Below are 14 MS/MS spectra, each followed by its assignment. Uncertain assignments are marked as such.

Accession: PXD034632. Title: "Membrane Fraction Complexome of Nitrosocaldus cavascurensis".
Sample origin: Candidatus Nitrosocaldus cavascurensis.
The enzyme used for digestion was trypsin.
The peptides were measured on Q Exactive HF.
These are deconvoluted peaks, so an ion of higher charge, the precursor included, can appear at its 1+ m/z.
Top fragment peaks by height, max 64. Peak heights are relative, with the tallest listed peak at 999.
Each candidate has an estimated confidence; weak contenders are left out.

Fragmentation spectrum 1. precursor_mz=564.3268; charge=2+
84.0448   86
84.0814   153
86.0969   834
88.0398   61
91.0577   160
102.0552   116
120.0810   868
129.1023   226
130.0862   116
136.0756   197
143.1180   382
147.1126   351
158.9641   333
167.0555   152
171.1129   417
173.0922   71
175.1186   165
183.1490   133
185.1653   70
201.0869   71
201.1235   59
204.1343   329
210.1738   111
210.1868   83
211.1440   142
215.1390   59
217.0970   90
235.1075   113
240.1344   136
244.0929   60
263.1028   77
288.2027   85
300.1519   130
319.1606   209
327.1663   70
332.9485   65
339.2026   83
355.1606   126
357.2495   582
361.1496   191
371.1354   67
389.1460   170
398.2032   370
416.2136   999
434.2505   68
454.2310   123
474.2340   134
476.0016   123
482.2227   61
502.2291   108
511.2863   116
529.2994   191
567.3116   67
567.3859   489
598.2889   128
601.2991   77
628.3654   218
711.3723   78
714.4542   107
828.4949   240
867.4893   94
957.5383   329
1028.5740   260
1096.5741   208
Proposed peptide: VAENFPLPIK
Match probability: 99%
Modified residues: none; Bonds covered: 7 of 9; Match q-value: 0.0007; Taxon: Candidatus Nitrosocaldus; Termini: one end was not made by the enzyme
Peak identities: 84.0448 = E-H2O immonium | 84.0814 = K-NH3 immonium | 86.0969 = L/I immonium | 102.0552 = E immonium | 120.0810 = F immonium | 129.1023 = y1-H2O | 130.0862 = y1-NH3 | 143.1180 = a2 | 147.1126 = y1 | 171.1129 = b2 | 173.0922 = int(AE-CO) | 183.1490 = int(PL-CO) | 201.0869 = int(AE) | 211.1440 = int(PL) | 244.0929 = int(EN) | 300.1519 = b3 | 357.2495 = y3 | 567.3859 = y5 | 714.4542 = y6 | 828.4949 = y7 | 957.5383 = y8 | 1028.5740 = y9

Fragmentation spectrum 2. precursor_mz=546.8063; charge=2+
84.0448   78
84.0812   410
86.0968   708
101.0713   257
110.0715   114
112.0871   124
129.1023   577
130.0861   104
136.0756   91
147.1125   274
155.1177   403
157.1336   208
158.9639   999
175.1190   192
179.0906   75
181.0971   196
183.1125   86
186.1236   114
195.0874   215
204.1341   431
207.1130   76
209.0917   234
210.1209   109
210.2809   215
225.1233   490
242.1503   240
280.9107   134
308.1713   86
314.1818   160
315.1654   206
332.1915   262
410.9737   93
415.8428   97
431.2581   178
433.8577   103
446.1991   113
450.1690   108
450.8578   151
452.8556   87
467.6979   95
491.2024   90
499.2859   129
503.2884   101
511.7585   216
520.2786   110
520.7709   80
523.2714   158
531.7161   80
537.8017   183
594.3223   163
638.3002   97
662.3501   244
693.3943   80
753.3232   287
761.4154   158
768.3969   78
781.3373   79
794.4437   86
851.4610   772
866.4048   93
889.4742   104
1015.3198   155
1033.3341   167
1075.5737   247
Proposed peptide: [Delta:H(2)C(2)]-SKGTVYVQGK
Match probability: 70%
Peak identities: 84.0448 = Q-NH3 immonium | 84.0812 = K-NH3 immonium | 101.0713 = Q immonium | 129.1023 = y1-H2O | 130.0861 = y1-NH3 | 136.0756 = Y immonium | 147.1125 = y1 | 186.1236 = y2-H2O | 204.1341 = y2 | 225.1233 = b2-NH3 | 242.1503 = b2 | 314.1818 = y3-H2O | 315.1654 = y3-NH3 | 332.1915 = y3 | 431.2581 = y4 | 499.2859 = b5 | 537.8017 = prec-H2O^2+ | 594.3223 = y5 | 662.3501 = b6 | 693.3943 = y6 | 761.4154 = b7 | 794.4437 = y7 | 851.4610 = y8 | 889.4742 = b8

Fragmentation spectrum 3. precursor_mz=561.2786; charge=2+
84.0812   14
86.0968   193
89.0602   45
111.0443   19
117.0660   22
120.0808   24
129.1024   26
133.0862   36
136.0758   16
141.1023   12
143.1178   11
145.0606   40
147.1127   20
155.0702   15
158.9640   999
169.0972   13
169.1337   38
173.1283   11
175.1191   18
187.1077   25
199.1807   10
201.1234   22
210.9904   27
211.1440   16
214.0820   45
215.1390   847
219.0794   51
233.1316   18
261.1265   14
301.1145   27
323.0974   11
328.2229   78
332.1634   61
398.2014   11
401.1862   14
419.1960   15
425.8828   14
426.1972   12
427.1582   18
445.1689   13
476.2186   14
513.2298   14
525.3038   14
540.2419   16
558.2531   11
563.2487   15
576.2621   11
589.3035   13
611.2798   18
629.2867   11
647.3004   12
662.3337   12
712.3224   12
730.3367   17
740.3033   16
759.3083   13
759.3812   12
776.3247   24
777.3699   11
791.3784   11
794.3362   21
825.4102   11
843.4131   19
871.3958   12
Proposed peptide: GSSSGSIAM[Oxidation]LPV
Match probability: 85%
Modified residues: oxidation on M9; Bonds covered: 5 of 11; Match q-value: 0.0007; Taxon: Candidatus Nitrosocaldus; Termini: one end was not made by the enzyme
Peak identities: 86.0968 = L/I immonium | 117.0660 = a2 | 145.0606 = b2 | 173.1283 = int(SI-CO) | 201.1234 = int(SI) | 211.1440 = int(LP) | 214.0820 = b3-H2O | 215.1390 = y2 | 219.0794 = int(AM[Oxidation]) | 233.1316 = int(M[Oxidation]L-CO) | 261.1265 = int(M[Oxidation]L) | 301.1145 = b4-H2O | 328.2229 = y3 | 332.1634 = int(IAM[Oxidation]) | 419.1960 = int(SIAM[Oxidation]) | 445.1689 = b6-H2O | 558.2531 = b7-H2O | 576.2621 = b7 | 629.2867 = b8-H2O | 647.3004 = b8 | 730.3367 = b9-CH4SO | 776.3247 = b9-H2O | 794.3362 = b9

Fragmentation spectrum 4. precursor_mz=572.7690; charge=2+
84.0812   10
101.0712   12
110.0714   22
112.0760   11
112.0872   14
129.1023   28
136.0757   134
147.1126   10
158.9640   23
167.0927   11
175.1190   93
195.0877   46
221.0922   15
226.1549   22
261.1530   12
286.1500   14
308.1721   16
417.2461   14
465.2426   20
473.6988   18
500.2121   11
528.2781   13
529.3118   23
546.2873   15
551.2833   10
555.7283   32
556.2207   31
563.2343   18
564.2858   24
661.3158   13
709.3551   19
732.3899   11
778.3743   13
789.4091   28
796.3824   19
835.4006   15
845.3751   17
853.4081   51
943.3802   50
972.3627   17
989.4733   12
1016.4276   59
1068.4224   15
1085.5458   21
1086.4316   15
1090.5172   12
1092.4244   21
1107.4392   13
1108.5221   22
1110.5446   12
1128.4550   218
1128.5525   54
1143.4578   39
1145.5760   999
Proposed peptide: GAYGSGTSM[Oxidation]VAK
Match probability: 90%
Modified residues: oxidation on M9; Bonds covered: 5 of 11; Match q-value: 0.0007; Taxon: Candidatus Nitrosocaldus; Termini: one end was not made by the enzyme
Peak identities: 84.0812 = K-NH3 immonium | 101.0712 = a2 | 129.1023 = y1-H2O | 136.0757 = Y immonium | 147.1126 = y1 | 551.2833 = y5 | 709.3551 = y7 | 732.3899 = y8-CH4SO | 778.3743 = y8-H2O | 789.4091 = y9-CH4SO | 796.3824 = y8 | 835.4006 = y9-H2O | 853.4081 = y9

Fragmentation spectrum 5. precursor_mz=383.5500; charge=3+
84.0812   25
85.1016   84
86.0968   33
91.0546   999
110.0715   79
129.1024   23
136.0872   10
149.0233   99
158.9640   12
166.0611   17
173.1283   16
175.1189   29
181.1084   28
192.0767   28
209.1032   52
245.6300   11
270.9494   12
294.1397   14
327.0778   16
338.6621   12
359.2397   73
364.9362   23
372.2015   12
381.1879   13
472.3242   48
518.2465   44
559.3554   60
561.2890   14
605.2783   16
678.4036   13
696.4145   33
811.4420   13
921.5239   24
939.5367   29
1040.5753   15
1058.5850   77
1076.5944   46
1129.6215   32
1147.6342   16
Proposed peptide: AHKDHSIALR selected as M+1
Match probability: 99%
Modified residues: none; Bonds covered: 8 of 9; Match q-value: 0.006; Taxon: Candidatus Nitrosocaldus
Peak identities: 84.0812 = K-NH3 immonium | 86.0968 = L/I immonium | 110.0715 = H immonium | 175.1189 = y1 | 181.1084 = a2 | 209.1032 = b2 | 338.6621 = b6^2+ | 359.2397 = y3 | 381.1879 = int(HKD) | 472.3242 = y4 | 518.2465 = int(HKDH) | 559.3554 = y5 | 678.4036 = y6-H2O | 696.4145 = y6 | 811.4420 = y7 | 921.5239 = y8-H2O | 939.5367 = y8 | 1058.5850 = y9-H2O | 1076.5944 = y9 | 1147.6342 = prec

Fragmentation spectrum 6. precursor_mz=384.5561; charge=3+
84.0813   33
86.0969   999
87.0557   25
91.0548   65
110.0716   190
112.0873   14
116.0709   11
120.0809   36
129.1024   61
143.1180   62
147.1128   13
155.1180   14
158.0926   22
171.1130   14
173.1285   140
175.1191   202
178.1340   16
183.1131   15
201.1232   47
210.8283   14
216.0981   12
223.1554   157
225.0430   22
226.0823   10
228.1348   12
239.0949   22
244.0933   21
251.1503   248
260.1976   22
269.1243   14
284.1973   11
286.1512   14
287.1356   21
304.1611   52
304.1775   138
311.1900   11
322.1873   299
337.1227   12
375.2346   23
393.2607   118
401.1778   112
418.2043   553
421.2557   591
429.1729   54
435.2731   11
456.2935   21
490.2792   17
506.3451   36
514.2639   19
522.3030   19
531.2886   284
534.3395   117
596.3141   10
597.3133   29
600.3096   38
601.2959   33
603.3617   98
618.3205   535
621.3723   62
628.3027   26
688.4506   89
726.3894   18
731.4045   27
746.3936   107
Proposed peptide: HIAVLSLNER
Match probability: 99%
Modified residues: none; Bonds covered: 8 of 9; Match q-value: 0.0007; Taxon: Candidatus Nitrosocaldus; Termini: one end was not made by the enzyme
Peak identities: 86.0969 = L/I immonium | 87.0557 = N immonium | 110.0716 = H immonium | 112.0873 = R-NH3 immonium | 143.1180 = int(AV-CO) | 158.0926 = y1-NH3 | 171.1130 = int(AV) | 173.1285 = int(LS-CO) | 175.1191 = y1 | 183.1131 = int(LS-H2O) | 201.1232 = int(LS) | 216.0981 = int(NE-CO) | 223.1554 = a2 | 226.0823 = int(NE-H2O) | 228.1348 = int(LN) | 244.0933 = int(NE) | 251.1503 = b2 | 284.1973 = int(IAV) | 286.1512 = y2-H2O | 287.1356 = y2-NH3 | 304.1611 = y2 | 304.1775 = b3-H2O | 311.1900 = b6^2+ | 322.1873 = b3 | 393.2607 = a4 | 401.1778 = y3-NH3 | 418.2043 = y3 | 421.2557 = b4 | 506.3451 = a5 | 514.2639 = y4-NH3 | 531.2886 = y4 | 534.3395 = b5 | 600.3096 = y5-H2O | 601.2959 = y5-NH3 | 603.3617 = b6-H2O | 618.3205 = y5 | 621.3723 = b6 | 731.4045 = y6

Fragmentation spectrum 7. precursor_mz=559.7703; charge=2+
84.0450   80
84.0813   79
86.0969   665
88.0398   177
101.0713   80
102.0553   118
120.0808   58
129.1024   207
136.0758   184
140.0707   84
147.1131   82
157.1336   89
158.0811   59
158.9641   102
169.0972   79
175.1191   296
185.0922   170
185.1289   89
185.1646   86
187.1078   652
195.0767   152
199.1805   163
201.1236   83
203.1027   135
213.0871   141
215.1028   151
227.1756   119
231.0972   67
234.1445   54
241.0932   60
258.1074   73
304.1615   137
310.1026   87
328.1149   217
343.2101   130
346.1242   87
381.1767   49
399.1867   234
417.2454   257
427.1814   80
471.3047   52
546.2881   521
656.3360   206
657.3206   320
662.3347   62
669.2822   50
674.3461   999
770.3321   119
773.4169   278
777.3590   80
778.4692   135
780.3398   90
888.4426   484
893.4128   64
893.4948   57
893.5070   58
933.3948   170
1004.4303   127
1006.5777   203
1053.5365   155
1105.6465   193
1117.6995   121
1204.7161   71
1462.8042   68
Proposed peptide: unknown

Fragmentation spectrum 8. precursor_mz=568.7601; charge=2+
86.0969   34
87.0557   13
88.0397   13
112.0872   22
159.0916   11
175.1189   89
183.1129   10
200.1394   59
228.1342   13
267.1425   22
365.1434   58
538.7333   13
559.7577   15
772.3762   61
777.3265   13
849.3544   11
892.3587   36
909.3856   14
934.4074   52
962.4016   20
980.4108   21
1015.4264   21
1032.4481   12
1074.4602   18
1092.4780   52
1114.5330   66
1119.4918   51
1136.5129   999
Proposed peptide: NLDTYFWR plus a sodium ion in place of a proton (+21.982 Da), site not determined
Match probability: 40%
Peak identities: 86.0969 = L/I immonium | 87.0557 = a1 | 112.0872 = R-NH3 immonium | 159.0916 = W immonium | 175.1189 = y1 | 200.1394 = a2 | 228.1342 = b2 | 365.1434 = b3 | 559.7577 = prec-H2O^2+ | 772.3762 = y5 | 892.3587 = y6-NH3 | 909.3856 = y6 | 934.4074 = a7 | 962.4016 = b7 | 1136.5129 = prec

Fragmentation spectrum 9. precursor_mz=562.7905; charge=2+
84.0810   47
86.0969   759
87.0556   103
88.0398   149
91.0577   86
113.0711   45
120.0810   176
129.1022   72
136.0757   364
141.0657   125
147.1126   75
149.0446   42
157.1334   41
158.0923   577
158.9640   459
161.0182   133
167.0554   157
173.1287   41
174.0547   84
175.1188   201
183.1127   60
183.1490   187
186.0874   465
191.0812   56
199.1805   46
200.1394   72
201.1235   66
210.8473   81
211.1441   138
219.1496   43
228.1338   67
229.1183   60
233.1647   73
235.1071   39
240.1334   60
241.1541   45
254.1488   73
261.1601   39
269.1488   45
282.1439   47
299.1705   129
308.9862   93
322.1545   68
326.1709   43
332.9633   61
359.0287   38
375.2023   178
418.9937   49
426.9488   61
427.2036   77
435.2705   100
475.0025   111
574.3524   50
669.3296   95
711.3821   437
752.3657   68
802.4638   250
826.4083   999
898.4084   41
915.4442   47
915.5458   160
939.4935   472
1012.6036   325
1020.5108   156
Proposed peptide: none found

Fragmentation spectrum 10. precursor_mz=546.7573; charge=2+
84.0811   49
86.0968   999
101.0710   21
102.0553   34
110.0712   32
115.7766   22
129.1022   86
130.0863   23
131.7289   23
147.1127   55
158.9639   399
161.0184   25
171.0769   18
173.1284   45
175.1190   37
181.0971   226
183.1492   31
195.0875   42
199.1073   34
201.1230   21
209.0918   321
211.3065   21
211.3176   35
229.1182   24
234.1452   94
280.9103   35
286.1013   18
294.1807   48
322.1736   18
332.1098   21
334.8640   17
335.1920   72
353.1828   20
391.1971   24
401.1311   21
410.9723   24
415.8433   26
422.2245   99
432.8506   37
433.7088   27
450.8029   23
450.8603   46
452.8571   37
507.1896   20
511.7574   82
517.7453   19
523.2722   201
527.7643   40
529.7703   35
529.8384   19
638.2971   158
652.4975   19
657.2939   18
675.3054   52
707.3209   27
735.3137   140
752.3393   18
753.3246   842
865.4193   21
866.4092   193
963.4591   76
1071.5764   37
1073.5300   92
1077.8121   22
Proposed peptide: EPIN[Deamidated]DTSTSK
Match probability: 99%
Modified residues: deamidation on N4; Bonds covered: 9 of 9; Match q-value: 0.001; Taxon: Candidatus Nitrosocaldus
Peak identities: 84.0811 = K-NH3 immonium | 86.0968 = L/I immonium | 102.0553 = a1 | 129.1022 = y1-H2O | 130.0863 = y1-NH3 | 147.1127 = y1 | 199.1073 = a2 | 201.1230 = int(IN[Deamidated]-CO) | 209.0918 = b2-H2O | 229.1182 = int(IN[Deamidated]) | 234.1452 = y2 | 322.1736 = b3-H2O | 332.1098 = int(N[Deamidated]DT) | 335.1920 = y3 | 422.2245 = y4 | 433.7088 = y8^2+ | 523.2722 = y5 | 638.2971 = y6 | 735.3137 = y7-H2O | 753.3246 = y7 | 866.4092 = y8 | 963.4591 = y9

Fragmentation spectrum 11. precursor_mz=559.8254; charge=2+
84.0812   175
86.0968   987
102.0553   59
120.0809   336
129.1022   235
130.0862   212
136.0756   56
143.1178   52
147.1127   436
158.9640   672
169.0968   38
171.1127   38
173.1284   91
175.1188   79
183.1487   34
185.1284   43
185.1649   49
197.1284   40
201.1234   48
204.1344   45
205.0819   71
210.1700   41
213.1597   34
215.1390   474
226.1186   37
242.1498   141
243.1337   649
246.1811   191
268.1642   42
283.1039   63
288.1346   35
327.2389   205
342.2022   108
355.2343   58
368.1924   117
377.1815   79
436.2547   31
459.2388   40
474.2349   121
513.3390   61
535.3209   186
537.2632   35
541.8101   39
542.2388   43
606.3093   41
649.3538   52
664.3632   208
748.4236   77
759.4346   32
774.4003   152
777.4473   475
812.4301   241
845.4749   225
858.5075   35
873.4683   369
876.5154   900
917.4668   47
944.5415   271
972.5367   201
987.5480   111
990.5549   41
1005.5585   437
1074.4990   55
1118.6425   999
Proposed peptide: LEVLEPAVVK with a sodium ion in place of a proton (+21.982 Da); the site is not settled
Match probability: 90%
Taxon: Candidatus Nitrosocaldus
Peak identities: 84.0812 = K-NH3 immonium | 86.0968 = L/I immonium | 102.0553 = E immonium | 129.1022 = y1-H2O | 130.0862 = y1-NH3 | 143.1178 = int(AV-CO) | 147.1127 = y1 | 169.0968 = int(PA) | 171.1127 = int(AV) | 185.1649 = int(VL-CO) | 213.1597 = int(VL) | 215.1390 = a2 | 243.1337 = b2 | 246.1811 = y2 | 268.1642 = int(PAV) | 327.2389 = y3-H2O | 342.2022 = b3 | 513.3390 = y5 | 606.3093 = b5 | 664.3632 = y6 | 759.4346 = y7-H2O | 774.4003 = b7 | 777.4473 = y7 | 845.4749 = a8 | 858.5075 = y8-H2O | 873.4683 = b8 | 876.5154 = y8 | 944.5415 = a9 | 972.5367 = b9 | 987.5480 = y9-H2O | 1005.5585 = y9 | 1118.6425 = prec

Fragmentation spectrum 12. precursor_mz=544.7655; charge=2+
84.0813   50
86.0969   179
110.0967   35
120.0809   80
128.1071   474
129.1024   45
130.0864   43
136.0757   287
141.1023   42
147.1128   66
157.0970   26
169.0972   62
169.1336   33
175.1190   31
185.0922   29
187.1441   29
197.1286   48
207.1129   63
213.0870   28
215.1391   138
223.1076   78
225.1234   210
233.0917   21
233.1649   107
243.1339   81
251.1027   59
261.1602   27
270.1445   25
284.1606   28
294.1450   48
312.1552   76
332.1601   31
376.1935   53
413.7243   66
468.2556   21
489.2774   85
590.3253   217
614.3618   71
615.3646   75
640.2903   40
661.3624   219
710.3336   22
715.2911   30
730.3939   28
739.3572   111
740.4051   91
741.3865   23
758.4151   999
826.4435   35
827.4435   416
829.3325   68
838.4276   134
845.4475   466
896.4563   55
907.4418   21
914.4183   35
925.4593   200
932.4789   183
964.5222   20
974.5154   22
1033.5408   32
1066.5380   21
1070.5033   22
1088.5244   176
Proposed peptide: YSVVEDNLK and a sodium ion in place of a proton (+21.982 Da), position not fixed by the fragments
Match probability: 90%
Taxon: Candidatus Nitrosocaldus
Peak identities: 84.0813 = K-NH3 immonium | 86.0969 = L/I immonium | 129.1024 = y1-H2O | 130.0864 = y1-NH3 | 136.0757 = Y immonium | 147.1128 = y1 | 223.1076 = a2 | 233.0917 = b2-H2O | 251.1027 = b2 | 332.1601 = b3-H2O | 640.2903 = y5 | 715.2911 = b6 | 739.3572 = y6 | 829.3325 = b7 | 838.4276 = y7 | 907.4418 = y8-H2O | 925.4593 = y8 | 1088.5244 = prec

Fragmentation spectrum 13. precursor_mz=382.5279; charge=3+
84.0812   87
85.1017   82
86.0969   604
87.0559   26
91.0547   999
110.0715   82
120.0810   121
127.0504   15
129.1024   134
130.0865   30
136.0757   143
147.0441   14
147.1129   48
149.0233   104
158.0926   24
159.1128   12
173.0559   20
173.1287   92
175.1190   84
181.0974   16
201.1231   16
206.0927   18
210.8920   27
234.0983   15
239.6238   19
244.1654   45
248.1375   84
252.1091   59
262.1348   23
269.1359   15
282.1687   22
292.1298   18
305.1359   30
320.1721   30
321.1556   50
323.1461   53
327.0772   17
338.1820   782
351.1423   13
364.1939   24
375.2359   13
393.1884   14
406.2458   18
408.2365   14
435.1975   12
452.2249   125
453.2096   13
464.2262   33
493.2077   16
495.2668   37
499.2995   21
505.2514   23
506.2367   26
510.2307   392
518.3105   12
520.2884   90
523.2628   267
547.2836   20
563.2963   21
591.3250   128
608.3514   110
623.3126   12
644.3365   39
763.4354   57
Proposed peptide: KSMIYNAYR
Match probability: 25%
Could also be: KSMIYANYR, probability 5%
Peak identities, taking the likeliest candidate: 84.0812 = K-NH3 immonium | 86.0969 = L/I immonium | 87.0559 = N immonium | 136.0757 = Y immonium | 158.0926 = y1-NH3 | 175.1190 = y1 | 262.1348 = y4^2+ | 320.1721 = y2-H2O | 321.1556 = y2-NH3 | 338.1820 = y2 | 505.2514 = y4-H2O | 506.2367 = y4-NH3 | 523.2628 = y4

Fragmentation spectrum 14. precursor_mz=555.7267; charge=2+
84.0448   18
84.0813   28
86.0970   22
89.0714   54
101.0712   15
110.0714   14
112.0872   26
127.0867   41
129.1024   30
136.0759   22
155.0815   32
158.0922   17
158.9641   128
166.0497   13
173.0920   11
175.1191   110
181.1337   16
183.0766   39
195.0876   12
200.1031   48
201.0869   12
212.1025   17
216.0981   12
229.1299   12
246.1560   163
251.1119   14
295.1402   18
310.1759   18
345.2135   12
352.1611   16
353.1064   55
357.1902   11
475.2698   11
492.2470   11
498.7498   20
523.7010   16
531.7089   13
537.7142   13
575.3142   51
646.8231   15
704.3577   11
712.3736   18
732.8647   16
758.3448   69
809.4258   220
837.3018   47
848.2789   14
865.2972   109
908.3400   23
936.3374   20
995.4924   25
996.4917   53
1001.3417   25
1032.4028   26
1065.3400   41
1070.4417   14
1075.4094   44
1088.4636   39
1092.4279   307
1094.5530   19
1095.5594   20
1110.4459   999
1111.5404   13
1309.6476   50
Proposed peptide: QSDGYYEAR with a sodium ion in place of a proton (+21.982 Da); the site is not settled
Match probability: 90%
Taxon: Candidatus Nitrosocaldus
Peak identities: 84.0448 = E-H2O immonium | 101.0712 = a1 | 112.0872 = R-NH3 immonium | 136.0759 = Y immonium | 158.0922 = y1-NH3 | 175.1191 = y1 | 216.0981 = b2 | 229.1299 = y2-NH3 | 246.1560 = y2 | 353.1064 = b3 | 357.1902 = y3-H2O | 758.3448 = y6 | 837.3018 = a7 | 848.2789 = b7-NH3 | 865.2972 = b7 | 908.3400 = a8 | 936.3374 = b8 | 1110.4459 = prec